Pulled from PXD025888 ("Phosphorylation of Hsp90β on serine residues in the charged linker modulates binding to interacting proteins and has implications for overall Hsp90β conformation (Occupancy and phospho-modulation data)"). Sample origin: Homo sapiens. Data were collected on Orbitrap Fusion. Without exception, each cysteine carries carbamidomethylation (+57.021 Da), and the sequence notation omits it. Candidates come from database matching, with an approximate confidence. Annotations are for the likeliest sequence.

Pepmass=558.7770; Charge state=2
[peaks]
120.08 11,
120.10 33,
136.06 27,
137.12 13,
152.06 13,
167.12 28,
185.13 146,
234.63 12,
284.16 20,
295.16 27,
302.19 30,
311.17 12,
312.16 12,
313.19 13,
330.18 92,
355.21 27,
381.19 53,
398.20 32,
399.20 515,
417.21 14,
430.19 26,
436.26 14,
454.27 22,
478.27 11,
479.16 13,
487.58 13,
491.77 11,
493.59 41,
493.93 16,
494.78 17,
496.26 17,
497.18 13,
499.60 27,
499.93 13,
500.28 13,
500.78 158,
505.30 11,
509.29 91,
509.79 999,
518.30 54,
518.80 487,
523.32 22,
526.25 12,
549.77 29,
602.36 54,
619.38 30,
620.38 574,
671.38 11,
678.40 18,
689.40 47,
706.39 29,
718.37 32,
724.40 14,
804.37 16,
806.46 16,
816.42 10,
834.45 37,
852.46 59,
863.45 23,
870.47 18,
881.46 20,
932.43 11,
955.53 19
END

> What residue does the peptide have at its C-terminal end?
R, arginine.

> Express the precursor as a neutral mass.
1115.539 Da, i.e. (m/z − 1.00728) × 2.

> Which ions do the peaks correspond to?
185.13	y1
313.19	y2
523.32	y4
620.38	y5
330.18	b2
497.18	b3
804.37	b6
932.43	b7
167.12	y1-H2O
689.40	y6-H3PO4
852.46	y7-H3PO4
399.20	b3-H3PO4
496.26	b4-H3PO4
706.39	b6-H3PO4
834.45	b7-H3PO4
302.19	a2
509.79	parent-H3PO4²⁺
549.77	parent-H2O²⁺
436.26	internal-PPIQ

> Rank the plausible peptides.
R(+10.01)YS(+79.97)PPIQR(+10.01), probability 0.99

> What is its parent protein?
Serine/arginine repetitive matrix protein 1 (SRRM1, Q8IYB3), residues 595 to 602.